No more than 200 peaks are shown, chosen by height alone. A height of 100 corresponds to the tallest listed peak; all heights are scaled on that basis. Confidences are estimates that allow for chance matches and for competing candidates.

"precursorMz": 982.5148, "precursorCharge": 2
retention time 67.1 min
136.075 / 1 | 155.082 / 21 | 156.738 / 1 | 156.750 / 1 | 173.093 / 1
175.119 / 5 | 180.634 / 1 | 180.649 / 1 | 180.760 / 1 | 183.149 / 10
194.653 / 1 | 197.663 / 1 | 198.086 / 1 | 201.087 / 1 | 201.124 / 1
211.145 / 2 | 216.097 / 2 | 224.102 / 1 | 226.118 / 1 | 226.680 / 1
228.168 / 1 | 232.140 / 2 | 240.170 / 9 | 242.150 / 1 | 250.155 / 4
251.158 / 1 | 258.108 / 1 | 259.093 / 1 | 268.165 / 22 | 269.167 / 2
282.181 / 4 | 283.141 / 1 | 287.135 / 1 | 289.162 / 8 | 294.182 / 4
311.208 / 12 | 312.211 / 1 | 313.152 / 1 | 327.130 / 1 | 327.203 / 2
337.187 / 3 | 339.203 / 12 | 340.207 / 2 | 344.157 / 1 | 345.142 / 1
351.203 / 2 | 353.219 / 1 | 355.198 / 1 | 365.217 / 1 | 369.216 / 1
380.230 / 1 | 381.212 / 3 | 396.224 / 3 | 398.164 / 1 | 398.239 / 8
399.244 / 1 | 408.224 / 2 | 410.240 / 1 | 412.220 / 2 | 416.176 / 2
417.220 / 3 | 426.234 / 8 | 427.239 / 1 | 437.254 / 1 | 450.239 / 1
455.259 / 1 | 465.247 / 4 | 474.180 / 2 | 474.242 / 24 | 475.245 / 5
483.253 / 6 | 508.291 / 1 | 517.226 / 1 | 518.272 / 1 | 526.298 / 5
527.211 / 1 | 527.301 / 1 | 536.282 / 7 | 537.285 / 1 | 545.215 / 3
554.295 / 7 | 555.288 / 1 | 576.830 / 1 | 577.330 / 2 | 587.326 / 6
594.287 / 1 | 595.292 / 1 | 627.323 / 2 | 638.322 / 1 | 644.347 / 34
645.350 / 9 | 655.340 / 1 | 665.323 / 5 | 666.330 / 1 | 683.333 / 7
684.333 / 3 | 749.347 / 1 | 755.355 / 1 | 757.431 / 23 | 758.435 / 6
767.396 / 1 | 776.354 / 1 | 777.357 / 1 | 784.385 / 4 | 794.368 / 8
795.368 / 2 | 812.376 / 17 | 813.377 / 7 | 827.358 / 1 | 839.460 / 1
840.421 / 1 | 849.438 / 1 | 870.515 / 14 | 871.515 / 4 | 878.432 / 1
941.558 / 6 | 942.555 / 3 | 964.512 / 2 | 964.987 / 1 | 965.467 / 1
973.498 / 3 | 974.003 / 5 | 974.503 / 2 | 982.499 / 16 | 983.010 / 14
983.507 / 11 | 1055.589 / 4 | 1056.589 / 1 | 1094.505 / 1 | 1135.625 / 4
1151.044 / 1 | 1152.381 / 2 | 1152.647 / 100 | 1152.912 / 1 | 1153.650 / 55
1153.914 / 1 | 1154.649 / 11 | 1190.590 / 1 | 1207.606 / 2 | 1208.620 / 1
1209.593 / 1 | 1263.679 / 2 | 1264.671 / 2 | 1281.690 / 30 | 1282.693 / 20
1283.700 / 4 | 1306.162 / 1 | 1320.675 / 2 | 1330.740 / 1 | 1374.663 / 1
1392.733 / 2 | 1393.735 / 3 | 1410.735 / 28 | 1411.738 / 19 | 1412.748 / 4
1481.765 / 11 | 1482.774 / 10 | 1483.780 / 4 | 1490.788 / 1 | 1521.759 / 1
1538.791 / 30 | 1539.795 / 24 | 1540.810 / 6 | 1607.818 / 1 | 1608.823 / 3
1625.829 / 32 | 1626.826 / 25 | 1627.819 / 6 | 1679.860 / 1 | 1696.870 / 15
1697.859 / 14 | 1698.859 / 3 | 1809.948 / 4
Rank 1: GPIASGAEEPNALLGLGQGGR (confident, 99%)
Explained intensity: 87%
Protein: Sarcosine oxidase, alpha subunit family (Pden_0515, A1AZD3)
Position in protein: 62-82
Neutral mass: 1963.015 Da
Peak assignments: 155.082 b2; 173.093 int. AE-CO; 175.119 y1; 183.149 int. PI-CO; 198.086 int. ASG-H2O; 201.087 int. AE; 211.145 int. PI; 216.097 int. ASG; 232.140 y2; 240.170 a3; 250.155 b3-H2O; 251.158 b3-H2O 13C; 258.108 int. GAE; 259.093 int. EE; 268.165 b3; 269.167 b3 13C; 282.181 int. PIA; 283.141 int. PNA; 287.135 int. ASGA; 289.162 y3; 311.208 a4; 312.211 a4 13C; 339.203 b4; 340.207 b4 13C; 345.142 int. SGAE; 369.216 int. PIAS; 396.224 int. PNAL; 398.239 a5; 399.244 a5 13C; 408.224 b5-H2O; 417.220 y4; 426.234 b5; 427.239 b5 13C; 455.259 a6; 465.247 b6-H2O; 474.242 y5; 475.245 y5 13C; 483.253 b6; 526.298 a7; 527.301 a7 13C; 536.282 b7-H2O; 537.285 b7-H2O 13C; 554.295 b7; 576.830 y12 2+; 577.330 y12 2+ 13C; 587.326 y6; 627.323 y7-NH3; 644.347 y7; 645.350 y7 13C; 655.340 a8; 665.323 b8-H2O; 666.330 b8-H2O 13C; 683.333 b8; 684.333 b8 13C; 757.431 y8; 758.435 y8 13C; 784.385 a9; 794.368 b9-H2O; 795.368 b9-H2O 13C; 812.376 b9; 813.377 b9 13C; 840.421 y18-NH3 2+; 870.515 y9; 871.515 y9 13C; 941.558 y10; 942.555 y10 13C; 973.498 prec-H2O 2+; 974.003 prec-NH3 2+; 974.503 prec-NH3 2+ 13C; 1055.589 y11; 1056.589 y11 13C; 1094.505 b12; 1135.625 y12-NH3; 1152.647 y12; 1153.650 y12 13C; 1154.649 y12 13C2; 1207.606 b13; 1263.679 y13-H2O; 1264.671 y13-NH3; 1281.690 y13; 1282.693 y13 13C; 1283.700 y13 13C2; 1320.675 b14; 1392.733 y14-H2O; 1410.735 y14; 1411.738 y14 13C; 1412.748 y14 13C2; 1481.765 y15; 1482.774 y15 13C; 1483.780 y15 13C2; 1490.788 b16; 1521.759 y16-NH3; 1538.791 y16; 1539.795 y16 13C; 1540.810 y16 13C2; 1607.818 y17-H2O; 1625.829 y17; 1626.826 y17 13C; 1627.819 y17 13C2; 1696.870 y18; 1697.859 y18 13C; 1698.859 y18 13C2; 1809.948 y19

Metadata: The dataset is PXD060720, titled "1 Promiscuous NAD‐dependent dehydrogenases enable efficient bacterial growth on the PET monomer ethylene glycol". The sample is from Paracoccus denitrificans SD1. The proteins were cleaved with trypsin. The mass spectrometer used was Orbitrap Exploris 480, with HCD as the fragmentation method.